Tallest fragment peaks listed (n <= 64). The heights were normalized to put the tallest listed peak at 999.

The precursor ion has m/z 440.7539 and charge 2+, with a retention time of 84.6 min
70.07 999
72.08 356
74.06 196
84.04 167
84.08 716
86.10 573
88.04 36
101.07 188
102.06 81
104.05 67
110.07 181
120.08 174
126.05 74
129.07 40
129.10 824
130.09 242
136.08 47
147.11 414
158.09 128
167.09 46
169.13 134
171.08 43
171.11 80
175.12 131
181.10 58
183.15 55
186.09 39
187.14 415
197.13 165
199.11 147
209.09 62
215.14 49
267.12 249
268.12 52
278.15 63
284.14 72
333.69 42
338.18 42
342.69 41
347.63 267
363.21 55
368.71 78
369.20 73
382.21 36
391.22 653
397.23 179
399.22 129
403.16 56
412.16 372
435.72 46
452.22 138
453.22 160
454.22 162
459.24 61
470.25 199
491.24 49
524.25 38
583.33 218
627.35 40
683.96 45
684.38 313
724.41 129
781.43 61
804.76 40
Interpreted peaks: y1 = 175.12; y3 = 470.25; y4 = 583.33; y5 = 684.38; y6 = 781.43; y6^2 = 391.22; b2 = 197.13; y1-NH3 = 158.09; y3-NH3 = 453.22; y5-H2O^2 = 333.69; a2 = 169.13; int PT-CO = 171.11; int PT-H2O = 181.10; int TI-CO = 187.14; int PT = 199.11; int TI = 215.14; immonium P = 70.07; immonium V = 72.08; immonium T = 74.06; immonium L/I = 86.10; immonium H = 110.07
Top candidate: VPTITH[Carbamidomethyl]R
Probability: 75%
Neutral mass: 879.493 Da

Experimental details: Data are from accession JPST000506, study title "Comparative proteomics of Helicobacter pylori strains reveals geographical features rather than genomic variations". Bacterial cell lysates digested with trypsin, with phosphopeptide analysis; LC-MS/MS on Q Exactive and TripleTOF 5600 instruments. Digestion protease: trypsin.